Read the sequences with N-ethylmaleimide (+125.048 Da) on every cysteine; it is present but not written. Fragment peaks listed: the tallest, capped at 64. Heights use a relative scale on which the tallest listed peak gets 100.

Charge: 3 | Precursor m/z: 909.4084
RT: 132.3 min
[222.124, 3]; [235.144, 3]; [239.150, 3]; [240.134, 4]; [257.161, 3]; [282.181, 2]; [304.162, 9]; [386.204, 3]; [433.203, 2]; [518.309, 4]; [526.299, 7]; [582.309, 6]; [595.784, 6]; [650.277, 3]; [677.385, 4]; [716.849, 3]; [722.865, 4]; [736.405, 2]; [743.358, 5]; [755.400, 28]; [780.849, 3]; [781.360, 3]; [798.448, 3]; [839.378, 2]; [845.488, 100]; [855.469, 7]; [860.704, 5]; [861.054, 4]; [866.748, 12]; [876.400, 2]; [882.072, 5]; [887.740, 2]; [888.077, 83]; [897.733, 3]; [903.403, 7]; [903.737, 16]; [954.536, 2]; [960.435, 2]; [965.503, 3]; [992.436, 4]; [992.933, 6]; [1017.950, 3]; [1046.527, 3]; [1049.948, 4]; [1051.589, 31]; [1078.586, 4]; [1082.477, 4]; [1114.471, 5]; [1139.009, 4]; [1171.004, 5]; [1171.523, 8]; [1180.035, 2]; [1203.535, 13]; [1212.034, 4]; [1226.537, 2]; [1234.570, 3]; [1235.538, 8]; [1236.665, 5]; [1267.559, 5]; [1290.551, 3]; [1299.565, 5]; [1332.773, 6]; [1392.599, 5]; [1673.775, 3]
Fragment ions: p-CH4SO^3 (888.077) | p-NH3^3 (903.737) | y19-CH4SO^2 (1203.535) | y2 (304.162) | y19^2 (1235.538) | p-H2O^3 (903.403) | y9^2 (595.784) | y15^2+i (992.933) | y18^2 (1171.004) | b6 (743.358) | y20^2 (1299.565) | y17^2 (1114.471) | b20-H2O^2 (1267.559) | b19^2 (1212.034) | b2-NH3 (240.134) | y17-CH4SO^2 (1082.477) | y15^2 (992.436) | y16^2 (1049.948) | y18-CH4SO^2 (1139.009) | y11^2 (716.849) | b2-H2O (239.150) | y16-CH4SO^2 (1017.950) | b3 (386.204) | b2 (257.161) | y20-H2O^2 (1290.551) | y19-H2O^2 (1226.537) | y15-CH4SO^2 (960.435) | y3 (433.203)
Peptide matches:
* KQELEDM[+15.9949]M[+15.9949]QELETRIEEEEER, 99%
Precursor mass error: -0.9 ppm
Bond coverage: 10 of 20
Measured neutral mass: 2725.203 Da

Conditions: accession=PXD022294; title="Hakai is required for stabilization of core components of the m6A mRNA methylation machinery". Source species: Drosophila melanogaster. Experimental condition: strain: S2R+; material: cells; genotype: control knockdown (lacZ dsRNA). The sample was digested using trypsin. MS2 spectra: HCD, acquired on Q Exactive Plus.